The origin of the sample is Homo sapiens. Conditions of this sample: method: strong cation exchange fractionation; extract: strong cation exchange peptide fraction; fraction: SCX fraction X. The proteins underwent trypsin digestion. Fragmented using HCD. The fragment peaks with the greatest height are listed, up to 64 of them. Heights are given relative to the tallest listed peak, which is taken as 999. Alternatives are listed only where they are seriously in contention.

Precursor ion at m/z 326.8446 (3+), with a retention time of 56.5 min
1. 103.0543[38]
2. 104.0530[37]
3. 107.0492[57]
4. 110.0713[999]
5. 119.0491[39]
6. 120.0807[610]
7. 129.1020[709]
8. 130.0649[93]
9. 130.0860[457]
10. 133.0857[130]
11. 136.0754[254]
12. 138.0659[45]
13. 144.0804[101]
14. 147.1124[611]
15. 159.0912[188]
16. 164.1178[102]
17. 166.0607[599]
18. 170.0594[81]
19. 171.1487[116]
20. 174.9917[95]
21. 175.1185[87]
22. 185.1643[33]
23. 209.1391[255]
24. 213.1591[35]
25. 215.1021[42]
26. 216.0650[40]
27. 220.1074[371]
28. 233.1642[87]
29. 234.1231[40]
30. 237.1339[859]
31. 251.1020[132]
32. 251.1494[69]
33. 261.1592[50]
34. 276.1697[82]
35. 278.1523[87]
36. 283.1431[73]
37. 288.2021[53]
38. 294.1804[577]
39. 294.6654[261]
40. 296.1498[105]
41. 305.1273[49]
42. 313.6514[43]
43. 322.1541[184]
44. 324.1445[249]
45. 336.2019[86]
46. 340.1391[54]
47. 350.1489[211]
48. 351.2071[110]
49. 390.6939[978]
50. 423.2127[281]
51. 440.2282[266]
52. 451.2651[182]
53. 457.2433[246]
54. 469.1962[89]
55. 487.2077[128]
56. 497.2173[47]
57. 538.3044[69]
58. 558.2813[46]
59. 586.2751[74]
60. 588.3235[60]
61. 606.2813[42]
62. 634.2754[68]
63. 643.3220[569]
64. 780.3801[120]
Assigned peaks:
147.11: y1
294.18: y2
457.24: y3
643.32: y4
780.38: y5
390.69: y5++
440.23: y6++
336.20: b3
129.10: y1-H2O
130.09: y1-NH3
276.17: y2-H2O
313.65: y4-NH3++
171.15: a2
209.14: VH-CO internal
237.13: VH internal
296.15: HW-CO internal
322.15: WY-CO internal
324.14: HW internal
350.15: WY internal
423.21: VHW internal
487.21: HWY internal
497.22: WYF internal
586.28: VHWY internal
634.28: HWYF internal
110.07: imm H
120.08: imm F
136.08: imm Y
159.09: imm W
Assignment: VVHWYFK
Posterior probability: 99%
Alternative assignments: n/a
Mods: none
Chemical formula: C51H67N11O9
Error: -0.4 ppm
Matched intensity: 72%
Bond coverage: 6 of 6
Source protein: SPARC-related modular calcium-binding protein 2 (SMOC2, Q9H3U7)
Location: 351-357
Organism: Homo sapiens
Order taken from the database: none